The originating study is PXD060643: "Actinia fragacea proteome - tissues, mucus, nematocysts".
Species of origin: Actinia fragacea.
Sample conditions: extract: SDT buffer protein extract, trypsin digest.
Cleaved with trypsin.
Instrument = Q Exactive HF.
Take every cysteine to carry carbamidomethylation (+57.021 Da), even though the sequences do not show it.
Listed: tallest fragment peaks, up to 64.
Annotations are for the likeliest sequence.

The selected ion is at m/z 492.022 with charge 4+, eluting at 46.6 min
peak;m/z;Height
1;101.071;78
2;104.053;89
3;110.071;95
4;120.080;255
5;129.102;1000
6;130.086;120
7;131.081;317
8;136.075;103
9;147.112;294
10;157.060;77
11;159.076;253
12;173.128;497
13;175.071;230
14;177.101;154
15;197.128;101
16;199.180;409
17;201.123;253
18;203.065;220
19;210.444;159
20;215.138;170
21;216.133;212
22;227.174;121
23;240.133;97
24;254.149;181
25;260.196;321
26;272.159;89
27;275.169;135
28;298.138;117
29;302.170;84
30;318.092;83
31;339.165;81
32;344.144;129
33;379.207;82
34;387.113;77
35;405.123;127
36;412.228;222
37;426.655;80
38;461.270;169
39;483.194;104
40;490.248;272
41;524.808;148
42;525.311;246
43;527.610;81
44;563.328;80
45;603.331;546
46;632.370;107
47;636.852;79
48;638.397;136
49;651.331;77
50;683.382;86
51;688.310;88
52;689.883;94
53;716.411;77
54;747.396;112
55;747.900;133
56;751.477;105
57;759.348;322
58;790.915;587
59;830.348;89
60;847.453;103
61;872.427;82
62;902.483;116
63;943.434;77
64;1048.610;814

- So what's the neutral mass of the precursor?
  Computed: 1964.059 Da. Method: (m/z − 1.00728) × 4.

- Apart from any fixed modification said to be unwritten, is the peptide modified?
  No, nothing to report.

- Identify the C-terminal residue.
  K (lysine).

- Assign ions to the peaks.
  y1 +K = 147.11, y3 +GA = 275.17, y4 +H = 412.23, y5 +L = 525.31, y6 +L = 638.40, y7 +L = 751.48, y10 +PAE = 1048.61, y10++ = 524.81, y12++ +SK = 632.37, y13++ +D = 689.88, y14++ +D = 747.40, y15++ +S = 790.92, y15+++ = 527.61, y16++ +I = 847.45, b2 +AS = 159.08, b3 +I = 272.16, y1-H2O = 129.10, y1-NH3 = 130.09, y2-NH3 = 201.12, b3-H2O = 254.15, a2 = 131.08, internal PAE = 298.14, internal SDD = 318.09, internal LHGA = 379.21, internal SDDS = 405.12, imm H = 110.07, y14++ M+1 = 747.90

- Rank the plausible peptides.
  ASIISDDSKPAELLLHGAK
Estimated confidence: near certain
Lower-ranked matches: none

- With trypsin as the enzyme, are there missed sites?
  Zero.

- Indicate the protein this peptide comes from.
  Uncharacterized protein LOC116296656 (LOC116296656, A0A6P8I6C6, Actinia tenebrosa), residues 63 to 81.

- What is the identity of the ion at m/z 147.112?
  m/z 147.112 corresponds to y1, i.e. the last residue (K), charge 1+.